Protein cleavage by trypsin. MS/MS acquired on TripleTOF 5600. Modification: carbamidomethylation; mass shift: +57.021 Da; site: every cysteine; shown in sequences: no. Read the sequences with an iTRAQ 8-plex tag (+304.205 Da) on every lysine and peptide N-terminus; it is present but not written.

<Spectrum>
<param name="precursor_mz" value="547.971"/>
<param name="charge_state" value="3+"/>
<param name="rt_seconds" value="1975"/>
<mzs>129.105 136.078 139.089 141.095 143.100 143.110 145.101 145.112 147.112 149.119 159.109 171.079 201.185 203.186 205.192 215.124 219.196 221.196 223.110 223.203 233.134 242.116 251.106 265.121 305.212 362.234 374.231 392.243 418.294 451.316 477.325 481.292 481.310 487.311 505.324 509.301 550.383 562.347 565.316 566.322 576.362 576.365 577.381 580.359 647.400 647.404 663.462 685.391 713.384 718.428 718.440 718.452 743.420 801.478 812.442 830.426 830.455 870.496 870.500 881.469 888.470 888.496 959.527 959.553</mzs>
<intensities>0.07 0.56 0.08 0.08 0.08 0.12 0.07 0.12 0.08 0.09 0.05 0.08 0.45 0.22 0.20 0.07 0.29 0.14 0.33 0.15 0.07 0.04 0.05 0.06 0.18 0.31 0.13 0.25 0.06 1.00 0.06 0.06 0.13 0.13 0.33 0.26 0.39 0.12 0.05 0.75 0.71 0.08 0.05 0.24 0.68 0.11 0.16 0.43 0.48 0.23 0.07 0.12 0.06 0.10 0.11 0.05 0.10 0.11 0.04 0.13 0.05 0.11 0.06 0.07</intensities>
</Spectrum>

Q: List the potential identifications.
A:
1) GFGFVSYEK (prob. 99%)

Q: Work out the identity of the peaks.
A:
451.316 y1
580.359 y2
743.420 y3
830.455 y4
362.234 b1
509.301 b2
566.322 b3
713.384 b4
562.347 y2-H2O
812.442 y4-H2O
481.310 a2
685.391 a4
305.212 tag ion

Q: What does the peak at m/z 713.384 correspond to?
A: The ion observed at m/z 713.384 is b4. It represents the first 4 residues (GFGF), charge 1+.

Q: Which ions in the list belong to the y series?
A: y1, y2, y3 and y4.

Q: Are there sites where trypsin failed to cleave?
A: No, none.